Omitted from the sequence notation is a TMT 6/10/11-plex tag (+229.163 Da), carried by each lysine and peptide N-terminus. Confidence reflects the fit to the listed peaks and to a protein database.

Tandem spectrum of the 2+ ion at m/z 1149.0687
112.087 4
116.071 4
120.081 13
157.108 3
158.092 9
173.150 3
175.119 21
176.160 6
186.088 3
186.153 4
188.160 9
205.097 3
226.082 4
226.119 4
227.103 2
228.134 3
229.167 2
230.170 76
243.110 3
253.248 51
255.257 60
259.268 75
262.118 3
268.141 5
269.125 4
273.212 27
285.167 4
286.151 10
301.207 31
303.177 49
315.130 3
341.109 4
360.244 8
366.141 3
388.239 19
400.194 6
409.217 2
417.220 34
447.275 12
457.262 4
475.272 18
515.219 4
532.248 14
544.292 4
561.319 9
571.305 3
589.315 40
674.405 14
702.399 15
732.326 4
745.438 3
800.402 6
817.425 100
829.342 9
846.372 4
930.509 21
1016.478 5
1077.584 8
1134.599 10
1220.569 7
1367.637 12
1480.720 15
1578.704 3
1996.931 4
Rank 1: ASSNLDLFGFGINAEN[+0.9840]NQR
Est. probability: 0.60
Competing matches: ASSNLDLFGFGINAENN[+0.9840]QR (prob. 0.35)
Positional isomers that this scan does not fully resolve.
Protein match: Cupin type-1 domain-containing protein (KIW84_056125, A0A9D5AGJ1) | Residues: 377-395
Fragment matches, assuming the first: [(112.087, "imm(R-NH3)"), (120.081, "imm(F)"), (157.108, "y1-H2O"), (158.092, "y1-NH3"), (175.119, "y1"), (186.088, "NA internal"), (205.097, "FG internal"), (228.134, "NL internal"), (230.170, "tag ion"), (243.110, "NQ internal"), (262.118, "GFG internal"), (273.212, "a1"), (285.167, "y2-H2O"), (286.151, "y2-NH3"), (301.207, "b1"), (303.177, "y2"), (315.130, "NAE internal"), (360.244, "a2"), (388.239, "b2"), (400.194, "y3-NH3"), (417.220, "y3"), (447.275, "a3"), (457.262, "b3-H2O"), (475.272, "b3"), (515.219, "y4-NH3"), (532.248, "y4"), (561.319, "a4"), (571.305, "b4-H2O"), (589.315, "b4"), (674.405, "a5"), (702.399, "b5"), (732.326, "y6"), (800.402, "b6-NH3"), (817.425, "b6"), (829.342, "y7-NH3"), (846.372, "y7"), (930.509, "b7"), (1016.478, "y9"), (1077.584, "b8"), (1134.599, "b9"), (1220.569, "y11"), (1367.637, "y12"), (1480.720, "y13"), (1996.931, "y18")]

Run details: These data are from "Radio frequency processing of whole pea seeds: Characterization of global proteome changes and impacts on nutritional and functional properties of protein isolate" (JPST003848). Sample origin: Lathyrus oleraceus subsp. oleraceus. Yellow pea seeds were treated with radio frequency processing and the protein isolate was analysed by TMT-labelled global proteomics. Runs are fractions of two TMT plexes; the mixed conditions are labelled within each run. Experimental condition: material: seed protein isolate. Digestion: trypsin. Measured on Q Exactive.